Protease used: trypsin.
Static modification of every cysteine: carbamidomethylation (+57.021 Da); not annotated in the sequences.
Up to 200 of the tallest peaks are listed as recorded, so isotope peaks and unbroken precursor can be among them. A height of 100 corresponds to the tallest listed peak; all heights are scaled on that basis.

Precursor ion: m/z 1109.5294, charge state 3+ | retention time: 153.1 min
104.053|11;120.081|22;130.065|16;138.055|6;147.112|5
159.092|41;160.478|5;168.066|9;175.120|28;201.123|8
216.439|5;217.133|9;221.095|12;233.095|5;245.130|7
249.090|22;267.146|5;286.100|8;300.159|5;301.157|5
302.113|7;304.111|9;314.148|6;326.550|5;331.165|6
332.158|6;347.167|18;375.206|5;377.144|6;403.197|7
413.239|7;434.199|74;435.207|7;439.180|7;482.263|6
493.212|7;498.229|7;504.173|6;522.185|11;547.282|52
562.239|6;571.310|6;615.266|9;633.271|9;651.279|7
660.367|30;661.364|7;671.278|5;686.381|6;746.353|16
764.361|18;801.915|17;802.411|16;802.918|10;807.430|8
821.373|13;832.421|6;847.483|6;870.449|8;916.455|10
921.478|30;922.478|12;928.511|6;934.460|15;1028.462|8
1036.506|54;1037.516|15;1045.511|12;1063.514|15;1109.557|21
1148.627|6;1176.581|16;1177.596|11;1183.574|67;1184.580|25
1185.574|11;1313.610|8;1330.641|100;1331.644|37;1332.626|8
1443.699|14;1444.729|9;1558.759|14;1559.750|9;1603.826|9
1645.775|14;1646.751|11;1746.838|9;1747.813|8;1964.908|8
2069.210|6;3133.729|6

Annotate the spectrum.
y1 +R 175.120; y3 +GD 347.167; y4 +S 434.199; y5 +I 547.282; y6 +I 660.367; y7 +F 807.430; y8 +N 921.478; y9 +D 1036.506; y10 +F 1183.574; y11 +F 1330.641; y13 +DI 1558.759; y14 +S 1645.775; y15 +T 1746.838; y17 +SM 1964.908; b2 +M[+15.9949]T 249.090; b4 +PF 493.212; b6 +SA 651.279; b7 +I 764.361; b8 +G 821.373; b9 +L 934.460; b10 +E 1063.514; b11 +L 1176.581; y11-NH3 1313.610; b5-H2O 562.239; b6-H2O 633.271; b7-H2O 746.353; b9-H2O 916.455; b10-H2O 1045.511; a2 221.095; internal IS 201.123; internal PF-CO 217.133; internal MT 233.095; internal PF 245.130; internal PFS-H2O 314.148; internal PFS 332.158; internal FDN 377.144; internal PFSA 403.197; internal IGLE 413.239; imm. M 104.053; imm. F 120.081; imm. W 159.092; y8 13C 922.478; y9 13C 1037.516; y10 13C 1184.580; y10 13C2 1185.574; y11 13C 1331.644; y13 13C 1559.750

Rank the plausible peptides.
{"M[+15.9949]TPFSAIGLELWSMTSDIFFDNFIISGDR": 0.99}

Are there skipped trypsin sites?
No, none.

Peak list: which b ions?
b2, b4, b6, b7, b8, b9, b10 and b11.

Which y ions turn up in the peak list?
y1, y3, y4, y5, y6, y7, y8, y9, y10, y11, y13, y14, y15 and y17.